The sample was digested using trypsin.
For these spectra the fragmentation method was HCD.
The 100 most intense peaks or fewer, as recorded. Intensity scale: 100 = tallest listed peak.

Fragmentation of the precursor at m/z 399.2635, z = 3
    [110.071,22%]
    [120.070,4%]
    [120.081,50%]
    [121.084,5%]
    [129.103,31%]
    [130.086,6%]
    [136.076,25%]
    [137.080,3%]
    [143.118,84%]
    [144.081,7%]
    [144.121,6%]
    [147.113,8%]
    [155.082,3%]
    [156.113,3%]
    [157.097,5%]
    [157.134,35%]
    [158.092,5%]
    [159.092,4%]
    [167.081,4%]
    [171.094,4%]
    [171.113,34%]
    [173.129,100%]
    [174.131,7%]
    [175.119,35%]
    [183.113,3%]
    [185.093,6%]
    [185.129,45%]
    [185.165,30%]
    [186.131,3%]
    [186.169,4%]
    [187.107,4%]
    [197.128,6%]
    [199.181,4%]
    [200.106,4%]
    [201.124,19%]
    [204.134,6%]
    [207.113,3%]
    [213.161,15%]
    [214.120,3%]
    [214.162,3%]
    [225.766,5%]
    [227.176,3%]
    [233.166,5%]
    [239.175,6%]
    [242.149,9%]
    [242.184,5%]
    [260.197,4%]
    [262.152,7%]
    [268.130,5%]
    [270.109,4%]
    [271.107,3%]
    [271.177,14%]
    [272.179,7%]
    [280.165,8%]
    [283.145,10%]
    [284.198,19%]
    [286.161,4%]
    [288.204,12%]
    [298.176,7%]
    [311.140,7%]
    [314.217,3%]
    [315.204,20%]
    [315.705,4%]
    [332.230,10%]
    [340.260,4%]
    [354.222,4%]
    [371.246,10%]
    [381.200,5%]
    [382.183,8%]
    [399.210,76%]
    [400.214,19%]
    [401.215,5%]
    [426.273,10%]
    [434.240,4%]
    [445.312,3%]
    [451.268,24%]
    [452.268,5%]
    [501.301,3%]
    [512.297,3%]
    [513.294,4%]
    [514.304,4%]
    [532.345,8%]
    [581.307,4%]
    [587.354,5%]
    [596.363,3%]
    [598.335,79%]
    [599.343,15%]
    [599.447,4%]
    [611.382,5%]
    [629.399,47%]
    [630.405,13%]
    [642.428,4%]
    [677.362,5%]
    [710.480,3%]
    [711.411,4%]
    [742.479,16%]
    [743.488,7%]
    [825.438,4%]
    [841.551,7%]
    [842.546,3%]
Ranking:
1) AVALVLPSLKGK (99%)
Mods: none; Formula: C56H102N14O14; Theoretical neutral mass: 1194.7700 Da; Precursor mass error: -1.1 ppm; Share of listed intensity explained: 30%; Bond coverage: 10 of 11; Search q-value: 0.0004; Neutral mass: 1194.769 Da
Peak annotations: 143.118 (a2); 629.399 (y6); 171.113 (b2); 129.103 (y1-H2O); 315.204 (y6 2+); 284.198 (int. VAL); 742.479 (y7); 630.405 (y6 isotope); 426.273 (int. PSLK); 332.230 (y3); 242.149 (b3); 147.113 (y1); 280.165 (int. LPS-H2O); 532.345 (y5); 743.488 (y7 isotope); 841.551 (y8); 298.176 (int. LPS); 144.121 (a2 isotope); 204.134 (y2); 130.086 (y1-NH3); 611.382 (y6-H2O); 315.705 (y6 2+ isotope); 187.107 (y2-NH3); 314.217 (y3-H2O); 445.312 (y4)